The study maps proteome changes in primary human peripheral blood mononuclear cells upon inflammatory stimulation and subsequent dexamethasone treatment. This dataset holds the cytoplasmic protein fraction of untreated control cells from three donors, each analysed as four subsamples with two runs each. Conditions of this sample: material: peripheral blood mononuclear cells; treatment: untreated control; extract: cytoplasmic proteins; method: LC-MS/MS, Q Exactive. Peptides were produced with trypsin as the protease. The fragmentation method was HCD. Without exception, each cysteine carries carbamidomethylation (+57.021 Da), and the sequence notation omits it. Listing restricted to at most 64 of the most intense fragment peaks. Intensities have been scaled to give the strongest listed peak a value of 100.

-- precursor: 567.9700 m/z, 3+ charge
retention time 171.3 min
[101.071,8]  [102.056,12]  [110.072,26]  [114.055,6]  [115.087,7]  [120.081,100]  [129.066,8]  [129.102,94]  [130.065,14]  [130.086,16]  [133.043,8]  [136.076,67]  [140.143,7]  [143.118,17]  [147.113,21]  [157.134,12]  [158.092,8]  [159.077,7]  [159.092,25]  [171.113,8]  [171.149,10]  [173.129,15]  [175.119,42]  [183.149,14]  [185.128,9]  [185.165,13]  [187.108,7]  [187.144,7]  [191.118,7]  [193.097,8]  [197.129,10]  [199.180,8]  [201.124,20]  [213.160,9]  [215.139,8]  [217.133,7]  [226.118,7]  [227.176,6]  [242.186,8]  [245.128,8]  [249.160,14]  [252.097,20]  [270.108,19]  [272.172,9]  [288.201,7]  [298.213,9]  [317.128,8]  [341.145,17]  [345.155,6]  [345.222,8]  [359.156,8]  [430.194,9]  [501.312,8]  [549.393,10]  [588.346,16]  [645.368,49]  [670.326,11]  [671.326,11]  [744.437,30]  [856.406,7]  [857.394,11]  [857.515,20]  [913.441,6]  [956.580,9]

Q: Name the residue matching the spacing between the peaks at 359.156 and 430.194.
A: A residue mass of 71.037, that of alanine (A), matches the observed gap of 71.038.

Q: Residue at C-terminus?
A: Arginine, R.

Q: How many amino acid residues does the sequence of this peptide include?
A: Length: 18 residues.

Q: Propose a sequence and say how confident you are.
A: [Acetyl]-ASSAAGCVVIVGSGVIGR (confidence 99%)

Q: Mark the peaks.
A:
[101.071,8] [?]  [102.056,12] [?]  [110.072,26] [?]  [114.055,6] [b(1)]  [115.087,7] [?]  [120.081,100] [?]  [129.066,8] [?]  [129.102,94] [?]  [130.065,14] [?]  [130.086,16] [?]  [133.043,8] [imm(C(cam))]  [136.076,67] [?]  [140.143,7] [?]  [143.118,17] [?]  [147.113,21] [?]  [157.134,12] [?]  [158.092,8] [y(1)-17]  [159.077,7] [?]  [159.092,25] [?]  [171.113,8] [?]  [171.149,10] [?]  [173.129,15] [?]  [175.119,42] [y(1)]  [183.149,14] [?]  [185.128,9] [?]  [185.165,13] [?]  [187.108,7] [?]  [187.144,7] [?]  [191.118,7] [?]  [193.097,8] [?]  [197.129,10] [?]  [199.180,8] [?]  [201.124,20] [?]  [213.160,9] [?]  [215.139,8] [?]  [217.133,7] [?]  [226.118,7] [?]  [227.176,6] [?]  [242.186,8] [?]  [245.128,8] [?]  [249.160,14] [?]  [252.097,20] [?]  [270.108,19] [b(3)-18]  [272.172,9] [?]  [288.201,7] [?]  [298.213,9] [?]  [317.128,8] [int(GCV)]  [341.145,17] [b(4)-18]  [345.155,6] [?]  [345.222,8] [y(3)]  [359.156,8] [b(4)]  [430.194,9] [b(5)]  [501.312,8] [y(5)]  [549.393,10] [?]  [588.346,16] [y(6)]  [645.368,49] [y(7)]  [670.326,11] [?]  [671.326,11] [?]  [744.437,30] [y(8)]  [856.406,7] [?]  [857.394,11] [?]  [857.515,20] [y(9)]  [913.441,6] [?]  [956.580,9] [y(10)]